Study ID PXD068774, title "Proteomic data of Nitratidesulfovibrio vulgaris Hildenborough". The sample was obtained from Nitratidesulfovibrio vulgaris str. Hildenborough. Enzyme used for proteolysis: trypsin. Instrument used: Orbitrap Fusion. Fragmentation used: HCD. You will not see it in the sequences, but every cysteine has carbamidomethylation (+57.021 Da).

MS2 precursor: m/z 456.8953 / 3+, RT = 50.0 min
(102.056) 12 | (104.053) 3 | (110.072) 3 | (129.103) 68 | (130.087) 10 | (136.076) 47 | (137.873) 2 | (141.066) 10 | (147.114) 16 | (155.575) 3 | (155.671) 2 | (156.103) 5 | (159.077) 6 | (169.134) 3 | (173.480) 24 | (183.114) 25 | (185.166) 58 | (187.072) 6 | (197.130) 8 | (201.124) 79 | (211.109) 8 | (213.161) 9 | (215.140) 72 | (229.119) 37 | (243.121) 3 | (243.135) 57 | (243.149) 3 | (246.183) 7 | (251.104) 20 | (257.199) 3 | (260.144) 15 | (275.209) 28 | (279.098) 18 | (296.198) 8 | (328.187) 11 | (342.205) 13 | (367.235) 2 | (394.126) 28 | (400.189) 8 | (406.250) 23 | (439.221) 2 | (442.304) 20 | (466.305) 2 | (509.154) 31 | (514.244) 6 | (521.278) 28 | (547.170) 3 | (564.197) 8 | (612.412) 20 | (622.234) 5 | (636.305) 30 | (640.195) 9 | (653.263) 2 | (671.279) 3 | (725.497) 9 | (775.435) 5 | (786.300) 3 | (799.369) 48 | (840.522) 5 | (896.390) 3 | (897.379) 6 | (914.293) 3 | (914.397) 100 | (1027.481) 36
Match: IEVIDYDDMKK - 0.99
Modifications: none | Chemical formula: C60H97N13O21S | Theoretical neutral mass: 1367.6643 Da | Matched intensity: 81% | Bond coverage: 9 of 10 | Species: Nitratidesulfovibrio vulgaris
Annotated peaks: 147.114 (y1); 275.209 (y2); 406.250 (y3); 521.278 (y4); 636.305 (y5); 799.369 (y6); 400.189 (y6++); 914.397 (y7); 1027.481 (y8); 514.244 (y8++); 243.135 (b2); 342.205 (b3); 129.103 (y1-H2O); 130.087 (y1-NH3); 257.199 (y2-H2O); 896.390 (y7-H2O); 897.379 (y7-NH3); 215.140 (a2); 185.166 (int. VI-CO); 201.124 (int. EV-CO); 211.109 (int. EV-H2O); 213.161 (int. VI); 229.119 (int. EV); 251.104 (int. DY-CO); 260.144 (int. MK); 279.098 (int. DY); 328.187 (int. VID); 394.126 (int. DYD); 509.154 (int. DYDD); 102.056 (imm. E); 104.053 (imm. M); 136.076 (imm. Y)